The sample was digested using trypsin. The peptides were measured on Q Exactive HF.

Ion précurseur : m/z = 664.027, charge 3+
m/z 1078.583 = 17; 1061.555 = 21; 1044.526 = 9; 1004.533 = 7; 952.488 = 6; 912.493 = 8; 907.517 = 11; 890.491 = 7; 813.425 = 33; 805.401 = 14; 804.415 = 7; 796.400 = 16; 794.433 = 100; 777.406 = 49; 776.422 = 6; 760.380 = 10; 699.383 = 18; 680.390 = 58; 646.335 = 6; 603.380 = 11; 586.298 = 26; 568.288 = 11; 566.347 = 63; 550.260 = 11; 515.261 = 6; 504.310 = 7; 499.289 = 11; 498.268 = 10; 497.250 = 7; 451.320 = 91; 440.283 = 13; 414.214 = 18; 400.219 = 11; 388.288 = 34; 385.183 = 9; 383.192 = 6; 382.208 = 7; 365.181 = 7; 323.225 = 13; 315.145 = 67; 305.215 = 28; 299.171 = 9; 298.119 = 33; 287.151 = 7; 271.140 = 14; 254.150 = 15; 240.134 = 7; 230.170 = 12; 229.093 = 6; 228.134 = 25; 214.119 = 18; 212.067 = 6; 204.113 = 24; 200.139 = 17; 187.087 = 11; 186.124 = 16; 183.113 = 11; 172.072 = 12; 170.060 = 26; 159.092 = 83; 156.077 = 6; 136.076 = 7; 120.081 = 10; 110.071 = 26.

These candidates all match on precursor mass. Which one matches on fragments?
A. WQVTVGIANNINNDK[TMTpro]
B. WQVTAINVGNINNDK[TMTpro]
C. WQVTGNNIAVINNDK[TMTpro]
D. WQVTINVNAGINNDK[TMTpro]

WQVTAINVGNINNDK[TMTpro], labeled B.

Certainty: very high, 99%
Peak annotations:
- 159.09: imm. W
- 172.07: int. GN
- 186.12: int. NV-CO
- 200.14: int. QV-CO
- 214.12: int. NV
- 228.13: int. QV
- 229.09: int. NN
- 271.14: int. NVG
- 287.15: a2
- 298.12: b2-NH3
- 299.17: int. AIN
- 305.22: whole tag
- 315.15: b2
- 385.18: int. NVGN
- 400.22: int. QVTA
- 414.21: b3
- 451.32: y1
- 497.25: b4-H2O
- 515.26: b4
- 566.35: y2
- 568.29: b5-H2O
- 586.30: b5
- 680.39: y3
- 699.38: b6
- 776.42: y4-H2O
- 777.41: y4-NH3
- 794.43: y4
- 796.40: b7-NH3
- 813.43: b7
- 890.49: y5-NH3
- 907.52: y5
- 912.49: b8
- 952.49: b9-NH3
- 1004.53: y6-NH3
- 1061.56: y7-NH3
- 1078.58: y7